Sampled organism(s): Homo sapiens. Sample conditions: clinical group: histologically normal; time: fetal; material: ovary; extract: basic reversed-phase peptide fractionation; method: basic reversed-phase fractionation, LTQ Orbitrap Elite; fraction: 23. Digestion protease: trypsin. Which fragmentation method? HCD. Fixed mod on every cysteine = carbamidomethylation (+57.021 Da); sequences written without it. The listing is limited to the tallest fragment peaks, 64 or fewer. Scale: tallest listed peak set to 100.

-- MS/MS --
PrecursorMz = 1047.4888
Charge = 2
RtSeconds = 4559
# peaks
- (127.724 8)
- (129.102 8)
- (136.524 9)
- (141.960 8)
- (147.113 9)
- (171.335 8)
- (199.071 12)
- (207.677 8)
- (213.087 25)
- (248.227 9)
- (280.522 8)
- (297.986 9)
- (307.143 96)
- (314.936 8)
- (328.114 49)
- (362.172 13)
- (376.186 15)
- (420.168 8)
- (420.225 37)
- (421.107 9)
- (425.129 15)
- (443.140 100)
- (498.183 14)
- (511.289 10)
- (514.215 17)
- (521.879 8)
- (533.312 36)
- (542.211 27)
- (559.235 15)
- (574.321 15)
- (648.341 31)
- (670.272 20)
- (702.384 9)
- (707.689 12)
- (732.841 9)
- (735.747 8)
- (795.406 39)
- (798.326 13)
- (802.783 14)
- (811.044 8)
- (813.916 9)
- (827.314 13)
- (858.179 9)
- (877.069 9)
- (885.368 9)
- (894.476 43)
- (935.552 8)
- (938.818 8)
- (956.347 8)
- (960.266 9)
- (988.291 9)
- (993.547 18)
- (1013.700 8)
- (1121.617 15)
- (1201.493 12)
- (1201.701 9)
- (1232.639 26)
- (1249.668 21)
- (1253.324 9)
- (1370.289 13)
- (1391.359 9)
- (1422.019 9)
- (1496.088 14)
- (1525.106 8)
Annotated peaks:
y1-H2O 129.102
y1 147.113
b2-H2O 199.071
y2 307.143
internal PDD 328.114
internal VFD 362.172
internal FDL 376.186
y3 420.225
internal PDDD 443.140
b5-H2O 498.183
y4 533.312
internal PDDDV 542.211
y5 648.341
internal PDDDVQ 670.272
y6 795.406
b8-H2O 827.314
y7 894.476
b9-NH3 956.347
y8 993.547
y9 1121.617
y10-NH3 1232.639
y10 1249.668
Potential peptides:
1) ESSPDDDVQQVVFDLICK - 99%
Chemical formula: C89H140N22O34S | Calculated mass: 2092.9623 Da | Matched intensity: 60% | Source protein: Protein DOP1A (DOP1A, Q5JWR5) | Protein positions: 1142-1159 | Taxon: Homo sapiens | Order taken from the database: E1-V8